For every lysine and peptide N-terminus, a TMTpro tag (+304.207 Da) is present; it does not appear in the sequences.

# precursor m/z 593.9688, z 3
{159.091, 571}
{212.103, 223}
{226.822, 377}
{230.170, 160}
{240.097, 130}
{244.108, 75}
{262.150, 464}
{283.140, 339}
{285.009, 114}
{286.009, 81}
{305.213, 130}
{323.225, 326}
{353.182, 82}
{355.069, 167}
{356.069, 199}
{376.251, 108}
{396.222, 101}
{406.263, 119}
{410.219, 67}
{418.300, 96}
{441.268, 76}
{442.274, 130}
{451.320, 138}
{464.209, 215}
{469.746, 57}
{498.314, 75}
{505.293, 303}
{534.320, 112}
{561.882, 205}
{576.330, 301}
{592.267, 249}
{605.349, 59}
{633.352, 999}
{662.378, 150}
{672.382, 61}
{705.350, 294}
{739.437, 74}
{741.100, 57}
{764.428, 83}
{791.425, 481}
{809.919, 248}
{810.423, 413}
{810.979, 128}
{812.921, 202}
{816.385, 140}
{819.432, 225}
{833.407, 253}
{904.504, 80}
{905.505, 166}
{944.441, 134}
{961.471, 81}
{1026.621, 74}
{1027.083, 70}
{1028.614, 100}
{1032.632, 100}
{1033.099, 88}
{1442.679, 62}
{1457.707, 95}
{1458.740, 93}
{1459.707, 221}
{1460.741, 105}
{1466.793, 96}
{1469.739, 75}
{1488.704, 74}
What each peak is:
ion	m/z
y2	262.150
y4	464.209
y5	592.267
y6	705.350
y6(2+)	353.182
y7	833.407
y8	961.471
b1	376.251
b2	505.293
b3	576.330
b4	633.352
b5	819.432
y7-NH3	816.385
y8-NH3	944.441
imm(W)	159.091
tag ion	305.213
Matches:
#1 AEAGWQQLQSDSR (0.99)
Mods: only the fixed ones; Calculated monoisotopic mass: 1778.8872 Da; Explained intensity: 40%; Cleavages seen: 10 of 12; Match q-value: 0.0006; Protein: Uncharacterized protein (Bd3440, Q6MHU6); Residues: 191-203; Protein's organism: Bdellovibrio bacteriovorus; Observed mass: 1778.885 Da; Order not shown by the fragments: S10-D11, S12-R13

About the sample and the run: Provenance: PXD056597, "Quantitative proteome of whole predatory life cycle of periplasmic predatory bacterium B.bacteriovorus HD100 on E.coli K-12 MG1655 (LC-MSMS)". The analysed material came from Bdellovibrio bacteriovorus HD100. Experimental condition: strain: HD100 and K-12 MG1655; material: cell pellet; genotype: wild type; medium: Ca/HEPES buffer. Protein digestion was performed with trypsin. MS/MS acquired on Orbitrap Fusion Lumos.